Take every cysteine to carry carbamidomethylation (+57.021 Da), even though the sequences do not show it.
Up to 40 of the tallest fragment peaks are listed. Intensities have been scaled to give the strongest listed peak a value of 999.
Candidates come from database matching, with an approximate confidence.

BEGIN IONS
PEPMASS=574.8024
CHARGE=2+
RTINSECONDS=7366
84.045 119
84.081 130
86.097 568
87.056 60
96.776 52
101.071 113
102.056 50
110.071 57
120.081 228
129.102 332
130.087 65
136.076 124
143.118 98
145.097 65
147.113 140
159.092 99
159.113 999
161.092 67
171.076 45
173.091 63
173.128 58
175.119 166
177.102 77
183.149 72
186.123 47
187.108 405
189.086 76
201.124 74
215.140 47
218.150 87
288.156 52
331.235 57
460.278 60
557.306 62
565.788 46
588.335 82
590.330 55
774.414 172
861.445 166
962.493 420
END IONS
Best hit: SVTSWQEIAK - firm
Monoisotopic mass: 1147.5873 Da; Mass error: +2.5 ppm; Matched intensity: 76%; Cleavages seen: 8 of 9; Neutral mass: 1147.590 Da; Stretches of unproven order: S1-V2
Peaks accounted for:
- immonium E-H2O, 84.045
- immonium K-NH3, 84.081
- immonium L/I, 86.097
- immonium Q, 101.071
- immonium E, 102.056
- y1-H2O, 129.102
- y1-NH3, 130.087
- y1, 147.113
- immonium W, 159.092
- a2, 159.113
- internal TS-CO, 161.092
- internal TS-H2O, 171.076
- b2, 187.108
- internal TS, 189.086
- y2-NH3, 201.124
- y2, 218.150
- b3, 288.156
- y3, 331.235
- y4, 460.278
- y5, 588.335
- y6, 774.414
- y7, 861.445
- y8, 962.493

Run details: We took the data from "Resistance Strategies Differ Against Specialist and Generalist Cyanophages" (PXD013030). Experimental condition: organism: Synechococcus; treatment: cyanophage infection. Cleaved with trypsin. How were the spectra acquired? On Q Exactive, using HCD.